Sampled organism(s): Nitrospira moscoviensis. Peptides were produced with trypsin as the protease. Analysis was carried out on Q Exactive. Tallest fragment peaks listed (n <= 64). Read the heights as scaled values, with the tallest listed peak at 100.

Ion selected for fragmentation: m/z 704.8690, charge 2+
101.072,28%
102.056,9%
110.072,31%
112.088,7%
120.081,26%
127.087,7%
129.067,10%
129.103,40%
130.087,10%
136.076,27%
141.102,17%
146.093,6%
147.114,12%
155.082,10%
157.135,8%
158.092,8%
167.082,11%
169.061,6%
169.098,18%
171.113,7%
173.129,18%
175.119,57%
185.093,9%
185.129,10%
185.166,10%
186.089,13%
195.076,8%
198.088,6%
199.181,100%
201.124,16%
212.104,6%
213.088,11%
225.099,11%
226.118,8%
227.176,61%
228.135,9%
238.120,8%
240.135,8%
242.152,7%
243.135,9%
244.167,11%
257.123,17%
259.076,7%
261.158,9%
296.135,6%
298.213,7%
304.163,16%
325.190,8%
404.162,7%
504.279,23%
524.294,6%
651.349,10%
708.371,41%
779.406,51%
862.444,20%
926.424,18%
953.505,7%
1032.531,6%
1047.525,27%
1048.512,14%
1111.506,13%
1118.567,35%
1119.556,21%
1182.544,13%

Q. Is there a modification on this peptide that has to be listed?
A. Yes. To report: oxidation on M6.

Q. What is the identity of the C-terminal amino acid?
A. Arginine (R)

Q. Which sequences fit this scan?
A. LLAGQM(ox)AGFSIER (99%)

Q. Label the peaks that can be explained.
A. 101.072 = imm Q | 102.056 = imm E | 112.088 = imm R-NH3 | 120.081 = imm F | 129.067 = internal-AG | 157.135 = internal-LA-CO | 158.092 = y1-NH3 | 173.129 = internal-SI-CO | 175.119 = y1 | 185.129 = internal-LA | 186.089 = internal-GQ | 199.181 = a2 | 201.124 = internal-SI | 227.176 = b2 | 242.152 = internal-LAG | 243.135 = internal-IE | 257.123 = internal-AGQ | 298.213 = b3 | 304.163 = y2 | 404.162 = internal-AGQM(ox) | 504.279 = y4 | 651.349 = y5 | 708.371 = y6 | 779.406 = y7 | 862.444 = y8-CH4SO | 1047.525 = y10-CH4SO | 1111.506 = y10 | 1118.567 = y11-CH4SO | 1182.544 = y11

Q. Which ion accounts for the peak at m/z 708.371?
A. The m/z 708.371 peak is y6, meaning the last 6 residues (GFSIER), charge 1+.